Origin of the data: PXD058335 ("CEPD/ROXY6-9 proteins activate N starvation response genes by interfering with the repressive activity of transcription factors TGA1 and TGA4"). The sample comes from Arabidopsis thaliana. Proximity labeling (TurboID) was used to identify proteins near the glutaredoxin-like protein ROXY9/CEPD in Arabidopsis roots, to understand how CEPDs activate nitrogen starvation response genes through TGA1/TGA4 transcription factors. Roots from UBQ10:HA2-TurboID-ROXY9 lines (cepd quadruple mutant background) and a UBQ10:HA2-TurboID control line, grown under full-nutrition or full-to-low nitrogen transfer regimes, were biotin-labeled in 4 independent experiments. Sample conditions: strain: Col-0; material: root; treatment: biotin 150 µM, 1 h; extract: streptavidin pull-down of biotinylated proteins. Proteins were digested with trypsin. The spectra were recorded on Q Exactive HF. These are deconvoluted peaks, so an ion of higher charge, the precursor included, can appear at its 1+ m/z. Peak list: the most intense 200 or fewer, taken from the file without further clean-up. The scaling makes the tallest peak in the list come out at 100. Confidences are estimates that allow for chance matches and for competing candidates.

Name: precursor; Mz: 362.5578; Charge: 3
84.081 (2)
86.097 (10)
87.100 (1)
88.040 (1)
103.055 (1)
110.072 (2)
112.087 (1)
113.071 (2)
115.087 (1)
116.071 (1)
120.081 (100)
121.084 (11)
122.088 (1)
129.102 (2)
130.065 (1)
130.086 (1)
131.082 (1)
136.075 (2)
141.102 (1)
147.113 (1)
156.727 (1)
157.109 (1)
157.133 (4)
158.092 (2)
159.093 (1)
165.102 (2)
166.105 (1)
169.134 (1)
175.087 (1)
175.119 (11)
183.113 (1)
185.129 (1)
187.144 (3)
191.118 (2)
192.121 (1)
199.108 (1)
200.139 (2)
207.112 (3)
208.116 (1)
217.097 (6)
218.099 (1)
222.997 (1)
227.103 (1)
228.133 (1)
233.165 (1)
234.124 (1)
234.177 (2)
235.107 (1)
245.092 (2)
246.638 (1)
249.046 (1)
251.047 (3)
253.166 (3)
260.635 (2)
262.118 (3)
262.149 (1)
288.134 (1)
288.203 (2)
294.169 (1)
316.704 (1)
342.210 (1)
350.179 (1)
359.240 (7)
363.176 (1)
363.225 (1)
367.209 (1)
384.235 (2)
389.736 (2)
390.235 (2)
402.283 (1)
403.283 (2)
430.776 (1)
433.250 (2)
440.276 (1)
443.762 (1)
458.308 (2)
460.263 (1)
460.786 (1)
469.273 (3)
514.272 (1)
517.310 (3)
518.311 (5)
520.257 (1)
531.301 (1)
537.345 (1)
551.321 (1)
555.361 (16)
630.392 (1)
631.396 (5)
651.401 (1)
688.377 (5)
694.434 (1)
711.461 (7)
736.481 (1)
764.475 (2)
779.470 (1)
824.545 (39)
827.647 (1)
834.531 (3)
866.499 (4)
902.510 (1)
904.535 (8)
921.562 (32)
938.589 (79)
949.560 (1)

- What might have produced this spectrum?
  FNLRPVAIR
Assignment confidence: firm, 99%
Competing matches: -

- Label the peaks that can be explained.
  120.081 = immonium F, 938.589 = y8, 824.545 = y7, 921.562 = y8-NH3, 555.361 = y5, 121.084 = immonium F isotope, 175.119 = y1, 86.097 = immonium L/I, 359.240 = y3, 711.461 = y6, 157.133 = internal AI-CO, 262.118 = b2, 200.139 = internal NL-CO, 288.203 = y2, 384.235 = internal NLR, 245.092 = b2-NH3, 458.308 = y4, 158.092 = y1-NH3, 112.087 = immonium R-NH3, 234.124 = a2, 514.272 = b4-NH3, 694.434 = y6-NH3, 342.210 = y3-NH3, 228.133 = internal NL, 87.100 = immonium L/I isotope, 157.109 = y1-H2O, 185.129 = internal AI, 531.301 = b4, 122.088 = immonium F 2nd isotope

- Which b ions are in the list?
  b2 and b4.

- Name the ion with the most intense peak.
  Identity of m/z 120.081: immonium F - the immonium ion of phenylalanine.